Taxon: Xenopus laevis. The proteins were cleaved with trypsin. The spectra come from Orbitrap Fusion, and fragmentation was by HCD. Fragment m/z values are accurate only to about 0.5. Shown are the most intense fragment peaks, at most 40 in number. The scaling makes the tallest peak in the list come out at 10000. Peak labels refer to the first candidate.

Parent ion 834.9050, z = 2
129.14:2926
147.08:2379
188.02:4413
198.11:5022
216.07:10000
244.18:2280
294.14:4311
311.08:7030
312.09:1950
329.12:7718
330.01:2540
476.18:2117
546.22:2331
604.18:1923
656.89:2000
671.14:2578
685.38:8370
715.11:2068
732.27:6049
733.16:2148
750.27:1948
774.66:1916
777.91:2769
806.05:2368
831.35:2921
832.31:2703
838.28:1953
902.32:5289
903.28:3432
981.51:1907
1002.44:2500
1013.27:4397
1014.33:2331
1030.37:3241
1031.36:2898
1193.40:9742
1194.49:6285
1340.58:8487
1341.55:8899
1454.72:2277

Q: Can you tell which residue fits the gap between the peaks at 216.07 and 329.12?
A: The residue mass of leucine or isoleucine (L/I) is 113.08, which matches the gap of 113.05.

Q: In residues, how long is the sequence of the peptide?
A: Peptide length = 14 residues.

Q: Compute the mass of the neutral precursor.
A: Mass (neutral) 1667.795 Da, computed as (m/z − 1.00728) × 2.

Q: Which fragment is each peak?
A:
* 147.08 = y1 +K
* 294.14 = y2 +F
* 546.22 = y4 +HD
* 732.27 = y6 +GE
* 831.35 = y7 +V
* 902.32 = y8 +A
* 1030.37 = y9 +Q
* 1193.40 = y10 +Y
* 1340.58 = y11 +F
* 671.14 = y11++
* 777.91 = y13++ +TI
* 216.07 = b2 +NT
* 329.12 = b3 +I
* 476.18 = b4 +F
* 838.28 = b7 +YQA
* 129.14 = y1-H2O
* 198.11 = b2-H2O
* 311.08 = b3-H2O
* 750.27 = b6-NH3
* 188.02 = a2
* 733.16 = y6 13C
* 903.28 = y8 13C
* 1194.49 = y10 13C
* 1341.55 = y11 13C

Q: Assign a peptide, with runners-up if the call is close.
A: NTIFYQAVGEHDFK
How sure: high

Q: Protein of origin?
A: Vitellogenin-A2 (P18709), residues 1015 to 1028; number of other genes with the same peptide: 1.

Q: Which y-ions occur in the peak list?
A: y1, y2, y4, y6, y7, y8, y9, y10, y11 and y13.